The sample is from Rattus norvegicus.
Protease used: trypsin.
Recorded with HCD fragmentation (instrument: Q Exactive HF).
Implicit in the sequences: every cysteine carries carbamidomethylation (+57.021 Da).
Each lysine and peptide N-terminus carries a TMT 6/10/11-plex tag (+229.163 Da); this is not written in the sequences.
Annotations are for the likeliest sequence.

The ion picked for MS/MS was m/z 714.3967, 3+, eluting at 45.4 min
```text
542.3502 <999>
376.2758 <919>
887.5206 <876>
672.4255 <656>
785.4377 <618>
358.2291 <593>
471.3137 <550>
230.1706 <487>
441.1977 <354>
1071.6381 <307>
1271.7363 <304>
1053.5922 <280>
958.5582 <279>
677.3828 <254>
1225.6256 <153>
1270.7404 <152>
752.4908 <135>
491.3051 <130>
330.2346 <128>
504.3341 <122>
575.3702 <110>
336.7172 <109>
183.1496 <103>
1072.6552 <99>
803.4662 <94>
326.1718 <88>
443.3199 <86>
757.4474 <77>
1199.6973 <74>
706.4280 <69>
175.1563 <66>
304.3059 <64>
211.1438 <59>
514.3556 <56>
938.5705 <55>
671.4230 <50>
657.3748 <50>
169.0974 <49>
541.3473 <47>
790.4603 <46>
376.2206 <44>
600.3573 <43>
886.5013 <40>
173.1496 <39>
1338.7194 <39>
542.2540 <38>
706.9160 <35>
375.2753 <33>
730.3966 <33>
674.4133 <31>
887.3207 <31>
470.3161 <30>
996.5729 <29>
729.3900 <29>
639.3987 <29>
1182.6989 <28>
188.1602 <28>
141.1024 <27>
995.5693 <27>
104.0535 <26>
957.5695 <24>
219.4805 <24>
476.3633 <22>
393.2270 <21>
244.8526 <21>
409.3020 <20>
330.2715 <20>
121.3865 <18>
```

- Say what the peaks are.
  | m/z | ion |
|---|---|
| 104.0535 | immonium M |
| 230.1706 | cleaved tag |
| 326.1718 | PID internal |
| 336.7172 | y4++ |
| 376.2758 | y1 |
| 441.1977 | PIDD internal |
| 504.3341 | y2 |
| 575.3702 | y3 |
| 600.3573 | b3 |
| 657.3748 | b4 |
| 672.4255 | y4 |
| 785.4377 | b5 |
| 803.4662 | y5 |
| 995.5693 | b7 |
| 996.5729 | b7 isotope |
| 1225.6256 | b9 |
| 1338.7194 | b10 |

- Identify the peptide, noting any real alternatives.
  * LEQGQPIDDLMPAQK	0.95
Probable co-eluting peptide: QLAPIWDK (2+), giving b2 471.3137, y2 491.3051, b3 542.3502, b4 639.3987, y3 677.3828, b5 752.4908, y5 887.5206, b6 938.5705, y6 958.5582, b7 1053.5922, y7 1071.6381